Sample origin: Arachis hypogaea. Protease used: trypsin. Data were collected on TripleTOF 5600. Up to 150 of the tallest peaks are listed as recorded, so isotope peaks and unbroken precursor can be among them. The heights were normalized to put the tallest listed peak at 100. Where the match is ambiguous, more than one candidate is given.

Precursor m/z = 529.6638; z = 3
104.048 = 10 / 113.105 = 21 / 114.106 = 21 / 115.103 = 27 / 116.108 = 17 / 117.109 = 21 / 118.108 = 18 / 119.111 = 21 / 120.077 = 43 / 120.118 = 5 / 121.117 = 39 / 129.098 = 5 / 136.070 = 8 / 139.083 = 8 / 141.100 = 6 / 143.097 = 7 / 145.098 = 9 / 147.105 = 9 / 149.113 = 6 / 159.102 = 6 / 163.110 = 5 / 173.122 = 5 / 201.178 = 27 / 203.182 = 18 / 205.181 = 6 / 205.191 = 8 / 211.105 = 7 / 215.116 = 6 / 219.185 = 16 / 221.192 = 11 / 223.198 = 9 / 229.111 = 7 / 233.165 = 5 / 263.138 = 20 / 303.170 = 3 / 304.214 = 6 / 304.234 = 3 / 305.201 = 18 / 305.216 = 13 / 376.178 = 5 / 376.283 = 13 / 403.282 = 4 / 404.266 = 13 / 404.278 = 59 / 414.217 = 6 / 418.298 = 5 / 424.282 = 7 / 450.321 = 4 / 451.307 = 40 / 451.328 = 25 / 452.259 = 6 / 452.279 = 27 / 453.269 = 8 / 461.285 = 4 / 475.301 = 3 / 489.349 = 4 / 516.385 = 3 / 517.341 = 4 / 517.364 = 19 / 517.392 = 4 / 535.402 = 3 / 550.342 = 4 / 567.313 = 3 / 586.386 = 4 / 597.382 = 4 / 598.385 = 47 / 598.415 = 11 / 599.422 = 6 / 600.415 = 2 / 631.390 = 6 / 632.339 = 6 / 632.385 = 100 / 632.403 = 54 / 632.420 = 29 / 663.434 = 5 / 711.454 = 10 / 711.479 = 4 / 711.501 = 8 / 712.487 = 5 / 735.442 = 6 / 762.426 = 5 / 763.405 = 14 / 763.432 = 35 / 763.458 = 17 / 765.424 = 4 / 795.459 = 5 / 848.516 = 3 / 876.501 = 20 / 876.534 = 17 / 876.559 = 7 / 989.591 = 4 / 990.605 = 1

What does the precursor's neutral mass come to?
The neutral mass is 1585.970 Da, from (m/z − 1.00728) × 3.

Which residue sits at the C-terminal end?
It is lysine (K).

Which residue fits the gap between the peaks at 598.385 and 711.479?
The spacing of 113.094 matches leucine or isoleucine (L/I), whose residue mass is 113.084.

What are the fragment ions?
598.385 y2 | 711.479 y3 | 404.278 b1 | 517.364 b2 | 632.385 b3 | 763.432 b4 | 876.501 b5 | 989.591 b6 | 404.266 y4-NH3++ | 376.283 a1 | 848.516 a5 | 113.105 tag reporter | 114.106 tag reporter | 115.103 tag reporter | 116.108 tag reporter | 117.109 tag reporter | 118.108 tag reporter | 119.111 tag reporter | 120.118 tag reporter | 121.117 tag reporter

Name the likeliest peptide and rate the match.
[iTRAQ8plex]-VIDMLLFK[iTRAQ8plex]
P(correct): 99%

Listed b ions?
b1, b2, b3, b4, b5 and b6.

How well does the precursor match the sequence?
By calculation the m/z is 529.6648, which means an error of -2.0 ppm.

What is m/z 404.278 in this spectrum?
The m/z 404.278 peak is b1, meaning the first residue (V), charge 1+.

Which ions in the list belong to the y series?
y2 and y3.